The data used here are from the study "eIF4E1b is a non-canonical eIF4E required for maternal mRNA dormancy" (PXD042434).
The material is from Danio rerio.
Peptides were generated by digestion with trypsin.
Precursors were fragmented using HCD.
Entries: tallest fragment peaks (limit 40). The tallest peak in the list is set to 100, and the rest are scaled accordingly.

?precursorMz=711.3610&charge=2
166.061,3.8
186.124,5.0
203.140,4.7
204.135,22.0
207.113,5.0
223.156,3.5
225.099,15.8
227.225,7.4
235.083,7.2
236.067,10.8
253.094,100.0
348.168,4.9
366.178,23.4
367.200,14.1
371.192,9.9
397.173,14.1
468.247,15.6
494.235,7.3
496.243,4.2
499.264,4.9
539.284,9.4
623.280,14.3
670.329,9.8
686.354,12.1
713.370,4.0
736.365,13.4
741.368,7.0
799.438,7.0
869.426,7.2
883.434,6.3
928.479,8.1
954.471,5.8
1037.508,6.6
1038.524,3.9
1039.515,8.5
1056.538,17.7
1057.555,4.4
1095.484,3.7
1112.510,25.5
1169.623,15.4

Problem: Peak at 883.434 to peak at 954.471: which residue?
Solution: Difference 71.037, in line with alanine (A) (residue mass 71.037).

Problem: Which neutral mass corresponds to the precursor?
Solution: The expression (m/z − 1.00728) × 2 evaluates to 1420.707 Da.

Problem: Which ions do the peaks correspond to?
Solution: 204.135: y2 +GK, 367.200: y3 +Y, 468.247: y4 +T, 539.284: y5 +A, 686.354: y6 +F, 799.438: y7 +I, 928.479: y8 +E, 1056.538: y9 +Q, 1169.623: y10 +I, 253.094: b2 +DH, 366.178: b3 +I, 494.235: b4 +Q, 623.280: b5 +E, 736.365: b6 +I, 883.434: b7 +F, 954.471: b8 +A, 186.124: y2-H2O, 1038.524: y9-H2O, 1039.515: y9-NH3, 235.083: b2-H2O, 348.168: b3-H2O, 1037.508: b9-H2O, 225.099: a2, 371.192: int IQE

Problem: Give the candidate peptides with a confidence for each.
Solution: DHIQEIFATYGK (secure)